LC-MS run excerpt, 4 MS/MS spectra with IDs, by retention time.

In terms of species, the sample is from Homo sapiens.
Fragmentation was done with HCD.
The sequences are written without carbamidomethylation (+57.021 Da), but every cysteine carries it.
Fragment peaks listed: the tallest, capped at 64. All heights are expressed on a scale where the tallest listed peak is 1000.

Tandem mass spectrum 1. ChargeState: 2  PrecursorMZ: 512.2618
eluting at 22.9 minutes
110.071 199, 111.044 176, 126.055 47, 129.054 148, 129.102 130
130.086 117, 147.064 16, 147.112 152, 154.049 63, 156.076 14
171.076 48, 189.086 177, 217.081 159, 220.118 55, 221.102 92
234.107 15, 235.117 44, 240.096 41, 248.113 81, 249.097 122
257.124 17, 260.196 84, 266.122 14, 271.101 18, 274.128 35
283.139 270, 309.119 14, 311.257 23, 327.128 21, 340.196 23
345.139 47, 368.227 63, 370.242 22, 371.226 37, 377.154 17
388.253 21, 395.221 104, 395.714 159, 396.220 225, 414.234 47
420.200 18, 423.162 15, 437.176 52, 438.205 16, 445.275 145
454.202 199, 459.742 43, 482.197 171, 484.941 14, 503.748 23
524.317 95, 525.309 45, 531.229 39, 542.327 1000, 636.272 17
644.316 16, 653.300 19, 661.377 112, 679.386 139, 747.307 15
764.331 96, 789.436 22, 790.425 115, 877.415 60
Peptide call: SEQHPGQLK (high)
Elemental formula: C43H70N14O15
Matched intensity: 68%
Protein match: Pyrroline-5-carboxylate reductase 1, mitochondrial (PYCR1, P32322)
Measured neutral mass: 1022.509 Da
Identified fragments: 147.112 (y1) | 260.196 (y2) | 388.253 (y3) | 445.275 (y4) | 542.327 (y5) | 679.386 (y6) | 340.196 (y6 2+) | 217.081 (b2) | 345.139 (b3) | 482.197 (b4) | 636.272 (b6) | 764.331 (b7) | 877.415 (b8) | 129.102 (y1-H2O) | 130.086 (y1-NH3) | 370.242 (y3-H2O) | 371.226 (y3-NH3) | 395.714 (y7-NH3 2+) | 459.742 (y8-H2O 2+) | 327.128 (b3-H2O) | 747.307 (b7-NH3) | 189.086 (a2) | 454.202 (a4) | 503.748 (prec-NH3 2+) | 235.117 (internal HP) | 266.122 (internal QH) | 283.139 (internal PGQ) | 396.220 (internal PGQL) | 420.200 (internal QHPG) | 110.071 (imm(H))

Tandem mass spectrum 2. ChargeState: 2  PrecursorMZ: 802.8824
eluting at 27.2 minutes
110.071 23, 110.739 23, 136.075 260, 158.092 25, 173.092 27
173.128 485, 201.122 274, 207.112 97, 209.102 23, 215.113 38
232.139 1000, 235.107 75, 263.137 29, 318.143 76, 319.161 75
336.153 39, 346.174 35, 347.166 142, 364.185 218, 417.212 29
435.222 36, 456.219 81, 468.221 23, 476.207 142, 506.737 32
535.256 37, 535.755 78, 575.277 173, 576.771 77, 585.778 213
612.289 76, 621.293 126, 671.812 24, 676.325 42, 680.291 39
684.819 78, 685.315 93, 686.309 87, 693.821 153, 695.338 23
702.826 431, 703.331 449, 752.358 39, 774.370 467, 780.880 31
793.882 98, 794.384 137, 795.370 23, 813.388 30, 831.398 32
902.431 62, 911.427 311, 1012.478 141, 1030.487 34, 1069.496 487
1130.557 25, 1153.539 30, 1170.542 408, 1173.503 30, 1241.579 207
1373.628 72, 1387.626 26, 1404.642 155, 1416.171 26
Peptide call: TVYATGTHAQVEDGR (high)
Elemental formula: C67H105N21O25
Matched intensity: 94%
Protein match: Pyrroline-5-carboxylate reductase 1, mitochondrial (PYCR1, P32322)
Measured neutral mass: 1603.750 Da
Identified fragments: 232.139 (y2) | 347.166 (y3) | 476.207 (y4) | 575.277 (y5) | 703.331 (y6) | 774.370 (y7) | 911.427 (y8) | 456.219 (y8 2+) | 1012.478 (y9) | 506.737 (y9 2+) | 1069.496 (y10) | 535.256 (y10 2+) | 1170.542 (y11) | 585.778 (y11 2+) | 1241.579 (y12) | 621.293 (y12 2+) | 1404.642 (y13) | 702.826 (y13 2+) | 752.358 (y14 2+) | 201.122 (b2) | 364.185 (b3) | 435.222 (b4) | 831.398 (b8) | 902.431 (b9) | 1030.487 (b10) | 1373.628 (b13) | 158.092 (y1-NH3) | 215.113 (y2-NH3) | 685.315 (y6-H2O) | 686.309 (y6-NH3) | 576.771 (y11-H2O 2+) | 612.289 (y12-H2O 2+) | 1387.626 (y13-NH3) | 693.821 (y13-H2O 2+) | 346.174 (b3-H2O) | 417.212 (b4-H2O) | 676.325 (b7-H2O) | 813.388 (b8-H2O) | 173.128 (a2) | 793.882 (prec-H2O 2+) | 173.092 (internal AT) | 207.112 (internal YA-CO) | 209.102 (internal HA) | 235.107 (internal YA) | 263.137 (internal VY) | 318.143 (internal YAT-H2O) | 336.153 (internal YAT) | 110.071 (imm(H)) | 136.075 (imm(Y)) | 794.384 (prec-H2O 2+ iso1)

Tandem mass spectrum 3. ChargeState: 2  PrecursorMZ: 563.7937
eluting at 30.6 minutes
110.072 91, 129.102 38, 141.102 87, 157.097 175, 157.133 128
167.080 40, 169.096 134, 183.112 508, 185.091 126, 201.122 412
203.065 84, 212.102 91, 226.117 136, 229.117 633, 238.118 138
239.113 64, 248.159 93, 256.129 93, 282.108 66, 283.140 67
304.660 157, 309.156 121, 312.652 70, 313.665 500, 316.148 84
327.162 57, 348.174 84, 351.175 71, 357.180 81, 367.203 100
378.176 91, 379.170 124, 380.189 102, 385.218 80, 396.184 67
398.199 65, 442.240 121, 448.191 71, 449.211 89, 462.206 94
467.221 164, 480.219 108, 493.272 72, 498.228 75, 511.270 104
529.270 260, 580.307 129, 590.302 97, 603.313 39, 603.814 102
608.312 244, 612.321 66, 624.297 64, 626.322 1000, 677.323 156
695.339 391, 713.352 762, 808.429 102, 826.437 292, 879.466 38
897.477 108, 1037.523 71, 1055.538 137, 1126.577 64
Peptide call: AGTALSPSGHTK (high)
Elemental formula: C47H79N15O17
Matched intensity: 66%
Protein match: Pyrroline-5-carboxylate reductase 1, mitochondrial (PYCR1, P32322)
Measured neutral mass: 1125.573 Da
Identified fragments: 248.159 (y2) | 385.218 (y3) | 442.240 (y4) | 529.270 (y5) | 626.322 (y6) | 313.665 (y6 2+) | 713.352 (y7) | 357.180 (y7 2+) | 826.437 (y8) | 897.477 (y9) | 1055.538 (y11) | 129.102 (y1-H2O) | 367.203 (y3-H2O) | 608.312 (y6-H2O) | 304.660 (y6-H2O 2+) | 695.339 (y7-H2O) | 348.174 (y7-H2O 2+) | 808.429 (y8-H2O) | 879.466 (y9-H2O) | 1037.523 (y11-H2O) | 212.102 (b3-H2O) | 283.140 (b4-H2O) | 580.307 (b7-H2O) | 1126.577 (prec) | 157.097 (internal SP-CO) | 167.080 (internal SP-H2O) | 183.112 (internal LS-H2O) | 185.091 (internal SP) | 201.122 (internal LS) | 239.113 (internal HT) | 379.170 (internal PSGH) | 480.219 (internal PSGHT) | 110.072 (imm(H))

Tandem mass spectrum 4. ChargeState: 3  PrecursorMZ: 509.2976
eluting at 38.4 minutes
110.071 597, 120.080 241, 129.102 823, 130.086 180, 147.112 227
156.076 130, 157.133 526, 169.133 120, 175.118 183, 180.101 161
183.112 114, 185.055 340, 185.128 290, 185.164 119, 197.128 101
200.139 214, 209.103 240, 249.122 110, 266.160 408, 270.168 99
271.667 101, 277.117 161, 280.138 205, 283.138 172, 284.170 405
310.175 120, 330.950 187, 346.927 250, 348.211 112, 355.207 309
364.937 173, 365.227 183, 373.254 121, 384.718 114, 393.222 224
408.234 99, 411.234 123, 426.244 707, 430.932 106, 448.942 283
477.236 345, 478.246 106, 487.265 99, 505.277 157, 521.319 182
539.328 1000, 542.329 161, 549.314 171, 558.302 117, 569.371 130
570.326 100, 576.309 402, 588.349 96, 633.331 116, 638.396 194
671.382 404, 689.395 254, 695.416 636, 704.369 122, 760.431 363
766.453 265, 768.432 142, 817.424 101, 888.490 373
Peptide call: ALAKGFTAAGVLAAHK (high)
Elemental formula: C70H116N20O18
Matched intensity: 62%
Protein match: Pyrroline-5-carboxylate reductase 1, mitochondrial (PYCR1, P32322)
Measured neutral mass: 1524.871 Da
Identified fragments: 147.112 (y1) | 284.170 (y2) | 355.207 (y3) | 426.244 (y4) | 539.328 (y5) | 270.168 (y5 2+) | 638.396 (y6) | 695.416 (y7) | 348.211 (y7 2+) | 766.453 (y8) | 671.382 (y14 2+) | 185.128 (b2) | 588.349 (b6) | 689.395 (b7) | 760.431 (b8) | 888.490 (b10) | 129.102 (y1-H2O) | 130.086 (y1-NH3) | 266.160 (y2-H2O) | 408.234 (y4-H2O) | 157.133 (a2) | 200.139 (internal AK) | 209.103 (internal AH) | 249.122 (internal FT) | 280.138 (internal AAH) | 393.222 (internal LAAH) | 110.071 (imm(H)) | 120.080 (imm(F))